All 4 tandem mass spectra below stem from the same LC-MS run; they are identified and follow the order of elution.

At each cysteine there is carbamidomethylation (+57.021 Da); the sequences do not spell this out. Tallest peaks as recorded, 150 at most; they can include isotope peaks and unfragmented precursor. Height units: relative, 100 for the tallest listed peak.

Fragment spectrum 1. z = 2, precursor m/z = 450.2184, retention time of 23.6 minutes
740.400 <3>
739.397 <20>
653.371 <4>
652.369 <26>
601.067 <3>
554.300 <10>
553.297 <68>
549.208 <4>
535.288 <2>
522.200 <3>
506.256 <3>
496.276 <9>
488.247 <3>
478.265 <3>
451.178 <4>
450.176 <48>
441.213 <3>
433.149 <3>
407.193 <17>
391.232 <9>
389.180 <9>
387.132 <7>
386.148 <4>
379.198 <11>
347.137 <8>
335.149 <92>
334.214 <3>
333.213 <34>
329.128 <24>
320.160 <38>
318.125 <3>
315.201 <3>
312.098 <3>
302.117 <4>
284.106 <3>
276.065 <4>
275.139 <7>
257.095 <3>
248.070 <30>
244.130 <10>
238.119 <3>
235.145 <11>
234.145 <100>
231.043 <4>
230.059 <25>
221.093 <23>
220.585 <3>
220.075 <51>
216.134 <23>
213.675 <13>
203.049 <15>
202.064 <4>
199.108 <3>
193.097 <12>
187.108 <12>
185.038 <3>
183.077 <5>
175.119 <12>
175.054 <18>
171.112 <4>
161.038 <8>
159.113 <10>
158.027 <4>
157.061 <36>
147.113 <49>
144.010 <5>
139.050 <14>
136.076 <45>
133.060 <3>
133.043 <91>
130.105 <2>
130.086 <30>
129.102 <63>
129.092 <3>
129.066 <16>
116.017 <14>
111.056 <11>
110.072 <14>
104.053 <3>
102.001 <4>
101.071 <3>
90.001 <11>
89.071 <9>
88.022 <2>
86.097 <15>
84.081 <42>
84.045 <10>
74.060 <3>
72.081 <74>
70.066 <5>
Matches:
1. CSVGYVSK: almost certain
Chemical formula: C38H62N10O13S | Calculated mass: 898.4219 Da
Assigned peaks:
147.113 → y1
234.145 → y2
333.213 → y3
496.276 → y4
553.297 → y5
652.369 → y6
739.397 → y7
248.070 → b2
347.137 → b3
129.102 → y1-18
130.086 → y1-17
216.134 → y2-18
315.201 → y3-18
478.265 → y4-18
535.288 → y5-18
230.059 → b2-18
329.128 → b3-18
386.148 → b4-18
549.208 → b5-18
133.043 → a1
220.075 → a2
441.213 → precursor-18^2
159.113 → internal SV-28
187.108 → internal SV
193.097 → internal GY-28
221.093 → internal GY
244.130 → internal SVG
320.160 → internal VGY
407.193 → internal SVGY
72.081 → immonium V
84.081 → immonium K-17
136.076 → immonium Y
130.105 → y1-18 M+1
334.214 → y3 M+1
554.300 → y5 M+1
653.371 → y6 M+1
740.400 → y7 M+1

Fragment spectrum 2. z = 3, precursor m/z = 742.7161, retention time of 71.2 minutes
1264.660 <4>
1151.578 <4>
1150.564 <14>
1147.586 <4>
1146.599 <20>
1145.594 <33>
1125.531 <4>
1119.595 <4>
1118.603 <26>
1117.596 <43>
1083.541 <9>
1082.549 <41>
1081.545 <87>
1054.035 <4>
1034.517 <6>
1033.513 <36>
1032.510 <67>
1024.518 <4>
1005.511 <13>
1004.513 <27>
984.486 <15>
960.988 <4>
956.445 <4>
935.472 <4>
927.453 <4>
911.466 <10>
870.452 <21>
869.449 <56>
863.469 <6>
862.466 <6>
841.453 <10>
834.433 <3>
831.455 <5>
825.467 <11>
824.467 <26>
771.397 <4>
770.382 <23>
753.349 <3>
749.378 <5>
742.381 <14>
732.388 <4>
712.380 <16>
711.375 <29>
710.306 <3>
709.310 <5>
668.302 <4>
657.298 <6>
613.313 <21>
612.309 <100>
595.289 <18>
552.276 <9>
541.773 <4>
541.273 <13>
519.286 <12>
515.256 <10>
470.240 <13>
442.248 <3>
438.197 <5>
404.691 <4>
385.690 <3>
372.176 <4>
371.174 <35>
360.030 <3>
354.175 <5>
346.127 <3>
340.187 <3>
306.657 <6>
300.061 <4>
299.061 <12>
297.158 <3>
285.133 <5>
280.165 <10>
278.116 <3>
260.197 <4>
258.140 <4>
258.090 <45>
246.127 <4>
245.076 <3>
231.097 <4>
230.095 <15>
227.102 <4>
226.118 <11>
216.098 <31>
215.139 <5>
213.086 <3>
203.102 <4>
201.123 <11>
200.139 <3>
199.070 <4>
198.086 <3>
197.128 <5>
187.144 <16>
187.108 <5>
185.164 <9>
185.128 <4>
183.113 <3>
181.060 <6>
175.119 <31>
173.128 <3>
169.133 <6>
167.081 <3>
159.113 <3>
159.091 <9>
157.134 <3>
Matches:
1. NGAREEIVYIPCIVPPQDR: almost certain
Chemical formula: C97H156N28O30S | Calculated mass: 2225.1263 Da | From protein: Methanethiol oxidase (DPMN_140321, A0A9D4GA85)
Assigned peaks:
175.119 → y1
515.256 → y4
612.309 → y5
306.657 → y5^2
711.375 → y6
824.467 → y7
984.486 → y8
1081.545 → y9
541.273 → y9^2
657.298 → b6
770.382 → b7
385.690 → b7^2
869.449 → b8
1032.510 → b9
1145.594 → b10
595.289 → y5-17
753.349 → b7-17
749.378 → b13-18^2
742.381 → a7
841.453 → a8
1004.513 → a9
1117.596 → a10
169.133 → internal VP-28
197.128 → internal VP
226.118 → internal PQ
230.095 → internal PC-28
258.090 → internal PC
371.174 → internal IPC
372.176 → internal EEI
438.197 → internal PPQD
470.240 → internal PCIV
231.097 → internal PC-28 M+1
541.773 → y9^2 M+1
613.313 → y5 M+1
712.380 → y6 M+1
825.467 → y7 M+1
870.452 → b8 M+1
1005.511 → a9 M+1
1033.513 → b9 M+1
1034.517 → b9 M+2
1082.549 → y9 M+1
1118.603 → a10 M+1
1146.599 → b10 M+1

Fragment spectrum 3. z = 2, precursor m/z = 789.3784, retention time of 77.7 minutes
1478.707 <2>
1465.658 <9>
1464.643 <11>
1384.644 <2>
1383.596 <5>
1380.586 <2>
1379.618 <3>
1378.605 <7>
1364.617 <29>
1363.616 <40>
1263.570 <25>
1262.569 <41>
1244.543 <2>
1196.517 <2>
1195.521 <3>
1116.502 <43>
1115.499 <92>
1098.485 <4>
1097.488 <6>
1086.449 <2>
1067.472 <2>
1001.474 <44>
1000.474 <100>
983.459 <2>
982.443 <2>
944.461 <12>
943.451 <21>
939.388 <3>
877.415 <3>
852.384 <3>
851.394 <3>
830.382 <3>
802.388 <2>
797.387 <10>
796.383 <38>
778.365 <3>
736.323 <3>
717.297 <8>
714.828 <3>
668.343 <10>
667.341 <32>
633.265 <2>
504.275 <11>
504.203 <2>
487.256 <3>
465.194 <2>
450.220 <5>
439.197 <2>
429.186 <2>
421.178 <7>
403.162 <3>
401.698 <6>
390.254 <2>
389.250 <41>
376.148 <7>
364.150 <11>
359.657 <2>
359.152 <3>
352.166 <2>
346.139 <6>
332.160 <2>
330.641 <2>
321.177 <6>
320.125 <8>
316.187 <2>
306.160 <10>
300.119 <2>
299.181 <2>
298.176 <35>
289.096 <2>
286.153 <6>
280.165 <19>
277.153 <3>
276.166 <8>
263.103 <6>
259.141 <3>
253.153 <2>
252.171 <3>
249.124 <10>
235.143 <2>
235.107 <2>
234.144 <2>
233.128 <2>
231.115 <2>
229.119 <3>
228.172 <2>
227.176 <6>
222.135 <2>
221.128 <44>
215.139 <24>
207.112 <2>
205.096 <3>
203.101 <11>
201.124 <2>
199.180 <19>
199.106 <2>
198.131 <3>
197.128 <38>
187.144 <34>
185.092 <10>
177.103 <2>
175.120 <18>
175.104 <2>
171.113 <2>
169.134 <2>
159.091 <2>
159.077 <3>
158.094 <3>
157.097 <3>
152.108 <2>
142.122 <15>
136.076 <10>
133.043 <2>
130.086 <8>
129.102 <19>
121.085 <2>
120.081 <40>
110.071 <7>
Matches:
1. ITTFDGFEYDLTR: almost certain
Chemical formula: C72H104N16O24 | Calculated mass: 1576.7409 Da | From protein: VWFD domain-containing protein (DPMN_085264, A0A9D3YFR2)
Assigned peaks:
175.120 → y1
276.166 → y2
389.250 → y3
504.275 → y4
667.341 → y5
796.383 → y6
943.451 → y7
1000.474 → y8
1115.499 → y9
1262.569 → y10
1363.616 → y11
215.139 → b2
316.187 → b3
158.094 → y1-17
259.141 → y2-17
1097.488 → y9-18
197.128 → b2-18
298.176 → b3-18
187.144 → a2
177.103 → internal GF-28
185.092 → internal TT-18
201.124 → internal DL-28
203.101 → internal TT
205.096 → internal GF
221.128 → internal TF-28
229.119 → internal DL
231.115 → internal TF-18
235.107 → internal FD-28
249.124 → internal TF
263.103 → internal FD
320.125 → internal FDG
346.139 → internal TFD-18
364.150 → internal TFD
120.081 → immonium F
136.076 → immonium Y
121.085 → immonium F M+1
198.131 → b2-18 M+1
299.181 → b3-18 M+1
390.254 → y3 M+1
668.343 → y5 M+1
797.387 → y6 M+1
944.461 → y7 M+1
1001.474 → y8 M+1
1098.485 → y9-18 M+1
1116.502 → y9 M+1
1263.570 → y10 M+1
1364.617 → y11 M+1

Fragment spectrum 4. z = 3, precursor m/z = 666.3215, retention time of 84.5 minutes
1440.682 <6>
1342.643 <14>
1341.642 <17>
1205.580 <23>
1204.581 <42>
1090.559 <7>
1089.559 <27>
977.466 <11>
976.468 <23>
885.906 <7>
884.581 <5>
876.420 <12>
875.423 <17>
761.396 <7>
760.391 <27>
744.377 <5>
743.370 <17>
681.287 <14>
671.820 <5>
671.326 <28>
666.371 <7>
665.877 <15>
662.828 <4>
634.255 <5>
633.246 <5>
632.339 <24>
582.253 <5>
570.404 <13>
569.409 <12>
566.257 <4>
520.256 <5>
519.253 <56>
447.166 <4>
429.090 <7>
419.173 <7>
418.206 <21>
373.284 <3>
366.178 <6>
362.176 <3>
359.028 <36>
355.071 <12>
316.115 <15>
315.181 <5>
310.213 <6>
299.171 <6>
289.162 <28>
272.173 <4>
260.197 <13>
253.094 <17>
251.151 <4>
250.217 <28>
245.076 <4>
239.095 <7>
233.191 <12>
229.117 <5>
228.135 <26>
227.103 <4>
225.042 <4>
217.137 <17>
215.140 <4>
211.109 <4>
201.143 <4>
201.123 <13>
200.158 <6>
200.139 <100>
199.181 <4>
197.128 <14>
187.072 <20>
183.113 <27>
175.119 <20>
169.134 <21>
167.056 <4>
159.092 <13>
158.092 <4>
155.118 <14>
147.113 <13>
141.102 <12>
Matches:
1. NLADEIHDLTDQLTEGGR: almost certain
Chemical formula: C82H133N25O33 | Calculated mass: 1995.9498 Da
Assigned peaks:
175.119 → y1
289.162 → y3
418.206 → y4
519.253 → y5
632.339 → y6
760.391 → y7
875.423 → y8
976.468 → y9
1089.559 → y10
1204.581 → y11
1341.642 → y12
671.326 → y12^2
228.135 → b2
299.171 → b3
158.092 → y1-17
743.370 → y7-17
211.109 → b2-17
200.139 → a2
187.072 → internal AD
197.128 → internal LT-18
201.123 → internal DL-28
215.140 → internal LT
229.117 → internal DL
245.076 → internal DE
251.151 → internal IH
253.094 → internal HD
316.115 → internal ADE
366.178 → internal IHD
201.143 → a2 M+1
520.256 → y5 M+1
744.377 → y7-17 M+1
761.396 → y7 M+1
876.420 → y8 M+1
977.466 → y9 M+1
1090.559 → y10 M+1
1205.580 → y11 M+1
1342.643 → y12 M+1

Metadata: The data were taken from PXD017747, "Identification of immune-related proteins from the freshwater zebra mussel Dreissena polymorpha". The sample is from Dreissena polymorpha. The protease used was trypsin. Spectrometer: Q Exactive HF.